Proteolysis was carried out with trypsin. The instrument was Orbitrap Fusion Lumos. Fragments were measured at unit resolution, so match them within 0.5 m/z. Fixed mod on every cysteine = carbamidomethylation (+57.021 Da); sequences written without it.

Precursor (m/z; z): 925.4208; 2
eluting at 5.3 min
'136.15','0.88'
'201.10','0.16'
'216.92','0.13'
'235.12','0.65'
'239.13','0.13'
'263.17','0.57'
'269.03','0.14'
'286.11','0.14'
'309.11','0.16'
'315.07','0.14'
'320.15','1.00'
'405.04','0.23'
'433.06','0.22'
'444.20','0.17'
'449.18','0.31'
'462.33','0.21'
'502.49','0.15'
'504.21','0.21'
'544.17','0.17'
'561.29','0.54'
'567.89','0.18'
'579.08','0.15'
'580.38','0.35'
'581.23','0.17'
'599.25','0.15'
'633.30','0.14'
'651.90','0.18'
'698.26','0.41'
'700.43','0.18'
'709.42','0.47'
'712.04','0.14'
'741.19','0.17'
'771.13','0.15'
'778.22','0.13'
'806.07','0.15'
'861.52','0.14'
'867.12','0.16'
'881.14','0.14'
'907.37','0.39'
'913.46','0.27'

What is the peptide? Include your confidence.
VYGIDSSNTNTHGAEER (0.99)

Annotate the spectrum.
- 504.21: y4
- 561.29: y5
- 698.26: y6
- 913.46: y8
- 651.90: y12²⁺
- 263.17: b2
- 320.15: b3
- 286.11: y2-H2O
- 544.17: y5-NH3
- 235.12: a2
- 433.06: y3 or b4
- 700.43: y13-H2O²⁺ or b14-H2O²⁺
- 709.42: y13²⁺ or b14²⁺
- 136.15: imm Y

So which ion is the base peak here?
m/z: 320.15 | Ion: b3 | Description: the first 3 residues (VYG), charge 1+

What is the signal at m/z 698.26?
m/z 698.26 represents y6, namely the last 6 residues (HGAEER), charge 1+.

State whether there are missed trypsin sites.
There are none.

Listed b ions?
b2 and b3.